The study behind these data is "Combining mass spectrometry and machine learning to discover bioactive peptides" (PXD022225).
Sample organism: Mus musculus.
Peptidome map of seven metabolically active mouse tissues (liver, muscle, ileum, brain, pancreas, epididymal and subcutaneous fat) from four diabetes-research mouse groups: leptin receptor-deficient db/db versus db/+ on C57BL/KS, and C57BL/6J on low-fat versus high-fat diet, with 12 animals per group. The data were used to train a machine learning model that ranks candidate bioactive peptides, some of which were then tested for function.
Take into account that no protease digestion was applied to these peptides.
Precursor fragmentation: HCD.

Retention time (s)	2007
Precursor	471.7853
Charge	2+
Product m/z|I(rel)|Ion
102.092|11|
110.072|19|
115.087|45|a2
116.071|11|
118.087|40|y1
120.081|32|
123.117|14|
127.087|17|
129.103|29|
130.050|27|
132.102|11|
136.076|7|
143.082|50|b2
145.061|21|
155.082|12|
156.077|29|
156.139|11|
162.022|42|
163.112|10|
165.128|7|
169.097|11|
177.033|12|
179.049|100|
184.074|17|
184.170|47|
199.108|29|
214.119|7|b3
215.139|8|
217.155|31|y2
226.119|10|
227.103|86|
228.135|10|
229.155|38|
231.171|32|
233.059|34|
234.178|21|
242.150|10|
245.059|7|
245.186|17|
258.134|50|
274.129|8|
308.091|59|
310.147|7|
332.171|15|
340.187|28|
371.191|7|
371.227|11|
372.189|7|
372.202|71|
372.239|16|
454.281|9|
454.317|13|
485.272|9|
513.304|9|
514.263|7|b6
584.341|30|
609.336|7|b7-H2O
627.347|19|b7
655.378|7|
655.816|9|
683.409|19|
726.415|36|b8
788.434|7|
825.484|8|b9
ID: AAAGDKLVVV
Confidence: 99%
Elemental formula: C42H75N11O13
Calculated mass: 941.5546 Da
Precursor error: +1.6 ppm
Observed mass: 941.556 Da
Order not fixed by the main ion series: G4-K6